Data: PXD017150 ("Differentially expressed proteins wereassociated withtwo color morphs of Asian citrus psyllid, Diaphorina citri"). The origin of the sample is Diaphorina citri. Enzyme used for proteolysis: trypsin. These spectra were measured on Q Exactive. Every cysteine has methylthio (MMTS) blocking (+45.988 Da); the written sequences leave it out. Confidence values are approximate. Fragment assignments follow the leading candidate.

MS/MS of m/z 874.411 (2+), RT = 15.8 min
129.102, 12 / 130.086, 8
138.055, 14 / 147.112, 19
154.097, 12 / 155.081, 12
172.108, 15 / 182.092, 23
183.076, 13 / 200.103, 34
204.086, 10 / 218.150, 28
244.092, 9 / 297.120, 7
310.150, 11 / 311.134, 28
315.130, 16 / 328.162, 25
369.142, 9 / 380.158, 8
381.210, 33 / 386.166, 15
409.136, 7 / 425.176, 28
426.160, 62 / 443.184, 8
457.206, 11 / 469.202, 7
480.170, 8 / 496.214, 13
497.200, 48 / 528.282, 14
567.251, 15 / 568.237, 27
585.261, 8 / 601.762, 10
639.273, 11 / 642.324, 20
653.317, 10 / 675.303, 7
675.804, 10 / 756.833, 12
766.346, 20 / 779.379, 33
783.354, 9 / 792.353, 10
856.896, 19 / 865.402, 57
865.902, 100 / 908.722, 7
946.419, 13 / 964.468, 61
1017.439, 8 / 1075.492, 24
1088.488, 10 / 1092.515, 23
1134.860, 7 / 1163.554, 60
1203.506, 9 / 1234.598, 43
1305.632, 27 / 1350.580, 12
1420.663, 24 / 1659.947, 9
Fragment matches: y1 +K at 147.112, y2 +A at 218.150, y3 +Y at 381.210, y4 +F at 528.282, y5 +N at 642.324, y6 +H at 779.379, y8 +GQ at 964.468, y9 +Q at 1092.515, y10 +A at 1163.554, y11 +A at 1234.598, y12 +A at 1305.632, y12^2 at 653.317, y13 +D at 1420.663, b2 +QA at 200.103, b3 +Q at 328.162, b4 +D at 443.184, b6 +AA at 585.261, y1-H2O at 129.102, y1-NH3 at 130.086, y9-NH3 at 1075.492, b2-H2O at 182.092, b2-NH3 at 183.076, b3-H2O at 310.150, b3-NH3 at 311.134, b4-H2O at 425.176, b4-NH3 at 426.160, b5-H2O at 496.214, b5-NH3 at 497.200, b6-H2O at 567.251, b6-NH3 at 568.237, b7-NH3 at 639.273, b8-H2O at 766.346, b11-H2O at 1088.488, b12-NH3 at 1203.506, b12-H2O^2 at 601.762, b13-NH3 at 1350.580, b13-H2O^2 at 675.303, b13-NH3^2 at 675.804, b14-H2O^2 at 756.833, b15-H2O^2 at 792.353, a2 at 172.108, prec-H2O^2 at 865.402, prec-NH3^2 at 865.902, internal QD at 244.092, internal AQD at 315.130, internal AQDA at 386.166
Plausible peptides:
* QAQDAAAQGQHNFYAK (confident, 99%)
Mods: none; Matched intensity: 86%; Bonds covered: 13 of 15; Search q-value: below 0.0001; From protein: Allergen Cr-PI (LOC103514781, A0A1S4EI64); Location: 178-193; Neutral mass: 1746.807 Da